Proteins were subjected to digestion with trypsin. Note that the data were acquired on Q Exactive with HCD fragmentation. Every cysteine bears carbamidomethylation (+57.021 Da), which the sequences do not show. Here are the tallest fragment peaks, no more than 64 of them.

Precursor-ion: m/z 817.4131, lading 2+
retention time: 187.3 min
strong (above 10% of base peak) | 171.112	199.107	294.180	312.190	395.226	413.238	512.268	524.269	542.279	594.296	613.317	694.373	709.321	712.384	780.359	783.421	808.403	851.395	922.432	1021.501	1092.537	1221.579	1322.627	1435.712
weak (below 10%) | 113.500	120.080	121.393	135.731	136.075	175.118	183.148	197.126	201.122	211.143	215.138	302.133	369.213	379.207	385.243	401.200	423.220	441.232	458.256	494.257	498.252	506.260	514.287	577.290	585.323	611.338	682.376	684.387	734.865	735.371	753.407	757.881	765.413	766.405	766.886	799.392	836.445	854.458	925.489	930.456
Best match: TPLTEAVAAADSQGRF
Certainty: very high
Not ruled out: none close
Molecular formula: C70H112N20O25
Calculated mass: 1632.8107 Da
Precursor mass error: +0.5 ppm
Intensity explained: 93%
Bonds covered: 13 of 15
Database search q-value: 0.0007
Order not shown by the fragments: S12-Q13, G14-R15
Explained peaks:
m/z 379.207: y3
m/z 594.296: y5
m/z 709.321: y6
m/z 780.359: y7
m/z 851.395: y8
m/z 922.432: y9
m/z 1021.501: y10
m/z 1092.537: y11
m/z 1221.579: y12
m/z 1322.627: y13
m/z 1435.712: y14
m/z 766.886: y15++
m/z 199.107: b2
m/z 312.190: b3
m/z 413.238: b4
m/z 542.279: b5
m/z 613.317: b6
m/z 712.384: b7
m/z 783.421: b8
m/z 854.458: b9
m/z 925.489: b10
m/z 734.865: b15++
m/z 757.881: y15-H2O++
m/z 294.180: b3-H2O
m/z 395.226: b4-H2O
m/z 524.269: b5-H2O
m/z 694.373: b7-H2O
m/z 765.413: b8-H2O
m/z 836.445: b9-H2O
m/z 171.112: a2
m/z 385.243: a4
m/z 514.287: a5
m/z 585.323: a6
m/z 684.387: a7
m/z 808.403: precursor-H2O++
m/z 183.148: int PL-CO
m/z 197.126: int LT-H2O
m/z 211.143: int PL
m/z 215.138: int LT
m/z 302.133: int TEA
m/z 401.200: int TEAV
m/z 441.232: int PLTE
m/z 512.268: int PLTEA
m/z 611.338: int PLTEAV
m/z 120.080: imm F
m/z 735.371: b15++ iso1